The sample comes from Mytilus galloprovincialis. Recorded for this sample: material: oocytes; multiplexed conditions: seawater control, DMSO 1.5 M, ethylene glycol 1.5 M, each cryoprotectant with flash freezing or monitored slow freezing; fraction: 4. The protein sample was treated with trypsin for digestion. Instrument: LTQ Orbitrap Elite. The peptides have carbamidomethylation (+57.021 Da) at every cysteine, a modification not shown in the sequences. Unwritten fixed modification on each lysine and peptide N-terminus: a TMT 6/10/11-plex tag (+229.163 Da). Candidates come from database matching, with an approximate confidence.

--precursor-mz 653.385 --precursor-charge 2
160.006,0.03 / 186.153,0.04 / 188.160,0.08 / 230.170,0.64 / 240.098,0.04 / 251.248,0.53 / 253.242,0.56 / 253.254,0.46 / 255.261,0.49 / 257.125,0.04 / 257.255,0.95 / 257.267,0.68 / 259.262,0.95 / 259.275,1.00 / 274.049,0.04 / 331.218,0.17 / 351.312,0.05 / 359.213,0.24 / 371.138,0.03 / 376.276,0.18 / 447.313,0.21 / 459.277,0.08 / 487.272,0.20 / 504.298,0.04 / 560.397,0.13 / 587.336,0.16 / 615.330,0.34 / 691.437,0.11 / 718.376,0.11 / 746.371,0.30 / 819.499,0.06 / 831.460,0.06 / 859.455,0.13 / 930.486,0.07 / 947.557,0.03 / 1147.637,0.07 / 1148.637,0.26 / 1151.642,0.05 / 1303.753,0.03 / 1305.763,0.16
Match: EQQMIAK 99%
Modified residues: only the fixed ones; Formula: C51[13C]8H102N12[15N]2O16S; Explained intensity: 34%; Measured neutral mass: 1304.755 Da; Order not fixed by the main ion series: none
Fragment annotation: 376.276 = y1 | 447.313 = y2 | 560.397 = y3 | 691.437 = y4 | 819.499 = y5 | 947.557 = y6 | 359.213 = b1 | 487.272 = b2 | 615.330 = b3 | 746.371 = b4 | 859.455 = b5 | 930.486 = b6 | 331.218 = a1 | 459.277 = a2 | 587.336 = a3 | 718.376 = a4 | 831.460 = a5 | 1305.763 = prec | 230.170 = tag ion